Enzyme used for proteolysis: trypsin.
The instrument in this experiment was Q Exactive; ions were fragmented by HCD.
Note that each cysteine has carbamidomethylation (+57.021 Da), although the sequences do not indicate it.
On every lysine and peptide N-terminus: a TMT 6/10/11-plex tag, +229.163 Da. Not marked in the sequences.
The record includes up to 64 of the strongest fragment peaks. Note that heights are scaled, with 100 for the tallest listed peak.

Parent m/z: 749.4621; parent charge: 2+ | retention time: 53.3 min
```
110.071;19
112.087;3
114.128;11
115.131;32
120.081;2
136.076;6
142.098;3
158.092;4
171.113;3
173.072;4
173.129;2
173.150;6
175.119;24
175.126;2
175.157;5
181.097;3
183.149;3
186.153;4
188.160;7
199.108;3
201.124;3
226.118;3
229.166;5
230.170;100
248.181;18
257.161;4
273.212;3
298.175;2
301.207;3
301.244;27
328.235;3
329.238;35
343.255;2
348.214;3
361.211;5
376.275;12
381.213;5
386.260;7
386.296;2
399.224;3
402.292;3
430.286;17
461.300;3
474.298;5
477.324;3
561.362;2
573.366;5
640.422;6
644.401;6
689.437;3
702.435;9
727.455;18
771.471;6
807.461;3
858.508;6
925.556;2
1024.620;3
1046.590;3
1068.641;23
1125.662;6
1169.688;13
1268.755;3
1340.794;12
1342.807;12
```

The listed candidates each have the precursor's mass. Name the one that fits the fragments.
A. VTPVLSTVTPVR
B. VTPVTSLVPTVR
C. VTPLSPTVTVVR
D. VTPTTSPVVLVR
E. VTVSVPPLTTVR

C
Matched b and y ions by option: 5 for A, 7 for B, 13 for C, 5 for D and 5 for E.

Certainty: 0.99
Identified fragments: 112.09: immonium R-NH3, 158.09: y1-NH3, 175.12: y1, 230.17: intact tag, 257.16: y2-NH3, 298.18: int. PLS, 301.24: a1, 329.24: b1, 399.22: int. TPLS, 402.29: a2, 430.29: b2, 573.37: y5, 640.42: b4, 727.46: b5, 771.47: y7, 858.51: y8, 925.56: b7, 1024.62: b8, 1068.64: y10, 1125.66: b9, 1169.69: y11